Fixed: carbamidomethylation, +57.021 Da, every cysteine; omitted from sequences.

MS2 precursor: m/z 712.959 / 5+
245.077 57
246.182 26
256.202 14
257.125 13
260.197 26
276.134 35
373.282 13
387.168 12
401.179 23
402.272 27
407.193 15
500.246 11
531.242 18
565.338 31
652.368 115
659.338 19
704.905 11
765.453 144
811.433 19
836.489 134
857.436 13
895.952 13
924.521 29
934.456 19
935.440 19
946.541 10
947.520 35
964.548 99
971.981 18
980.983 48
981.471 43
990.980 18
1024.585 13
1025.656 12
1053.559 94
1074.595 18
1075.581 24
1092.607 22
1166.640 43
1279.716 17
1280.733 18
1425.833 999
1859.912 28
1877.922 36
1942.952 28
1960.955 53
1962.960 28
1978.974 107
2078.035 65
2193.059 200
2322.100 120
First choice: GSKEEKPVFFVFHGGSGSTVDEFQQAISYGVVK
Est. probability: 99%
Alternatives: none
PTMs: none | Chemical formula: C163H242N40O50 | Theoretical neutral mass: 3559.7623 Da | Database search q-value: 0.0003 | Source protein: Fructose-bisphosphate aldolase (BJF96_g46, A0A2J8D910) | Location: 256-288 | Species: Verticillium dahliae | Peptide ends: one end was not made by the enzyme | Residues whose order the peaks leave open: G1-E5, P7-G17, G30-V31, V32-K33
Marked peaks:
int DE: 245.077
y2: 246.182
int QQ: 257.125
int FQ: 276.134
y4: 402.272
int SYGV: 407.193
b5: 531.242
y5: 565.338
y6: 652.368
b6: 659.338
y7: 765.453
y8: 836.489
b17(2+): 895.952
y9-H2O: 946.541
y9-NH3: 947.520
y9: 964.548
b19-H2O(2+): 980.983
b19-NH3(2+): 981.471
y10-H2O: 1074.595
y10-NH3: 1075.581
y10: 1092.607
b18-H2O: 1859.912
b18: 1877.922
b19-H2O: 1960.955
b19: 1978.974
b20: 2078.035
b21: 2193.059
b22: 2322.100

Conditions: Species sampled: Verticillium dahliae JR2. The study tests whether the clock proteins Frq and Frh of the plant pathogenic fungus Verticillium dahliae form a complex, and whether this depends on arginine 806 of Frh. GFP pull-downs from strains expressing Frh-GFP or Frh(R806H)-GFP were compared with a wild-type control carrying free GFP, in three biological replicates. Conditions of this sample: strain: JR2; material: mycelium; medium: simulated xylem medium; time: 2 days; extract: GFP pull-down eluate. Digest: trypsin. Instrument: Q Exactive HF. Where isotope peaks gave a fragment's charge, it was converted to its singly charged m/z.